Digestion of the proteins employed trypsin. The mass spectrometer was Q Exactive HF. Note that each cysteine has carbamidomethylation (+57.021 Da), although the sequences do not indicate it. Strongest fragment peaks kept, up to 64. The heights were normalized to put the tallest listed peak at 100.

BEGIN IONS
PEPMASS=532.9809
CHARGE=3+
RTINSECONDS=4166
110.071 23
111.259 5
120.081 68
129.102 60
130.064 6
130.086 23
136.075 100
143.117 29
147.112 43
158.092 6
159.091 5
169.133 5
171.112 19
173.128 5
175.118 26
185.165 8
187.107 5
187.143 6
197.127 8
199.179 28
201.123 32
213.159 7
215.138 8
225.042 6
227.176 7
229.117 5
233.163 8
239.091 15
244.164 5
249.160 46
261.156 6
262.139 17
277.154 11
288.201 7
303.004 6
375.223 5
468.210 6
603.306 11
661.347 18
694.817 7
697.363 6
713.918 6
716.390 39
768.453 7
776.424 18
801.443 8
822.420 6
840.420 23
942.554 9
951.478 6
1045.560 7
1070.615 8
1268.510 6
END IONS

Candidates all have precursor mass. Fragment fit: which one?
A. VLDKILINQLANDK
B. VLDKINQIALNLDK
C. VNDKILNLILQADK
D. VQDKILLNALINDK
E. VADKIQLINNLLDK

E

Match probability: 99%
Matched peaks: y1 at 147.112, y2 at 262.139, y3 at 375.223, y6 at 716.390, y8 at 942.554, y9 at 1070.615, y12++ at 713.918, b2 at 171.112, b7 at 768.453, y1-H2O at 129.102, y1-NH3 at 130.086, a2 at 143.117